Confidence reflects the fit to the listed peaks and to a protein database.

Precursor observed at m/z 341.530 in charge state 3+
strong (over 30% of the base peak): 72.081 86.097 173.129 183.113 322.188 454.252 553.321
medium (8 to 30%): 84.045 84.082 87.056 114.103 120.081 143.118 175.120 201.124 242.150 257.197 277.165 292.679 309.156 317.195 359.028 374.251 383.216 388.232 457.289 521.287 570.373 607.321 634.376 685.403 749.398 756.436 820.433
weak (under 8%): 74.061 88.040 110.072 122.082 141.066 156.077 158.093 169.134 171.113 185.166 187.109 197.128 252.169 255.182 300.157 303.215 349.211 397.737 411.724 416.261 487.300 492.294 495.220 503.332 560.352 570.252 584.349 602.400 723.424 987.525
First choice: EVAGIVAARH
Confidence: 0.98
Matched intensity: 36% | Bonds covered: 6 of 9 | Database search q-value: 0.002 | Source protein: Cytosolic acyl coenzyme A thioester hydrolase (ACOT7, O00154) | Precursor neutral mass: 1021.568 Da
Peak annotations: 86.10 (imm(L/I)); 454.25 (y4); 72.08 (imm(V)); 553.32 (y5); 201.12 (a2); 277.17 (y5++); 84.05 (imm(E-H2O)); 242.15 (internal-AGI); 383.22 (y3); 723.42 (y7); 300.16 (b3); 110.07 (imm(H)); 156.08 (y1); 397.74 (y8++)

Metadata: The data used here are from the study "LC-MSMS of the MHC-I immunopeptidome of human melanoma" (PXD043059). Sample source (organism): Homo sapiens. Conditions of this sample: extract: MHC class I immunoprecipitated peptides. There was no protease digestion in this experiment. Acquired on orbitrap.